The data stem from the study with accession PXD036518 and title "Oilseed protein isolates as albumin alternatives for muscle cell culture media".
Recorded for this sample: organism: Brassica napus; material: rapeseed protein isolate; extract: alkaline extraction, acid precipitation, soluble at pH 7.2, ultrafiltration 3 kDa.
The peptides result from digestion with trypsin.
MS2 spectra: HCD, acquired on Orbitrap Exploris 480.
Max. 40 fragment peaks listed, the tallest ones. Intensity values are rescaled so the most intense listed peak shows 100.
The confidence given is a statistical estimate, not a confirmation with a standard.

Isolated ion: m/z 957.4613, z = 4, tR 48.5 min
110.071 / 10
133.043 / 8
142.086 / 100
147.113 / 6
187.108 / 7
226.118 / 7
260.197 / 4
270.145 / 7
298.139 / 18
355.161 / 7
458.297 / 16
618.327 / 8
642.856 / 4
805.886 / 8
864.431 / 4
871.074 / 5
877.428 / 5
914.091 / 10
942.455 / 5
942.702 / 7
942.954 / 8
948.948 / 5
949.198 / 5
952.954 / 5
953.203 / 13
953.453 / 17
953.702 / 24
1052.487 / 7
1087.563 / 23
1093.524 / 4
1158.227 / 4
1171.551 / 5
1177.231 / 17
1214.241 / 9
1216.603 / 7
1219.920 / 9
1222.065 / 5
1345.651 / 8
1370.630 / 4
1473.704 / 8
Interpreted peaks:
- 147.113: y1
- 260.197: y2
- 458.297: y4
- 618.327: y5
- 877.428: y7
- 1087.563: y9
- 1216.603: y10
- 1345.651: y11
- 1473.704: y12
- 805.886: y13++
- 1158.227: y28+++
- 355.161: b3
- 864.431: b7
- 642.856: b11++
- 1052.487: b17++
- 871.074: b21+++
- 1370.630: b22++
- 914.091: b22+++
- 952.954: precursor-H2O++++
- 953.203: precursor-NH3++++
- 110.071: imm(H)
- 133.043: imm(C(cam))
- 953.453: precursor-NH3++++ 13C
- 953.702: precursor-NH3++++ 13C2
Leading candidate: (ac)-PQSPQQRPPLLQQC(cam)C(cam)NELHQEEPLC(cam)VC(cam)PTLK
Assignment confidence: probable
Precursor error: +2.7 ppm
Bonds covered: 14 of 30
Order taken from the database: P1-S3, P4-R7, P8-L11, Q12-E17, P23-L24, C25-V26, P28-T29